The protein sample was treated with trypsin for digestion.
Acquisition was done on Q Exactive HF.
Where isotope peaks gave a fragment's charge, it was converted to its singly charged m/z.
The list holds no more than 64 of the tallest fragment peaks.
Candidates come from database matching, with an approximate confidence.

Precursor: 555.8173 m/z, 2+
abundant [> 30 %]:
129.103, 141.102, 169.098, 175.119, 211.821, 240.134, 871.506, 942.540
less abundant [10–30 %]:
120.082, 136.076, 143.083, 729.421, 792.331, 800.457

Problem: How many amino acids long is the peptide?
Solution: Residues: 11.

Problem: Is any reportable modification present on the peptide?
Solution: No, nothing to report.

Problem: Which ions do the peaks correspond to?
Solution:
175.12 y1 +R
729.42 y6
800.46 y7 +A
871.51 y8 +A
942.54 y9 +A
169.10 b2 +AP
240.13 b3 +A
141.10 a2
143.08 internal AA

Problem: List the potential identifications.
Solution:
1) APAAAQALLER 99%

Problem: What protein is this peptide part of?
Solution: DUF72 domain-containing protein (H16_A0058, Q0KFL1), residues 282 to 292.

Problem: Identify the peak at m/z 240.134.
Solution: At m/z 240.134 the ion is b3, which denotes the first 3 residues (APA), charge 1+.

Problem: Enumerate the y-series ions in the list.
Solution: y1, y6, y7, y8 and y9.

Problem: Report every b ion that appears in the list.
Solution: b2 and b3.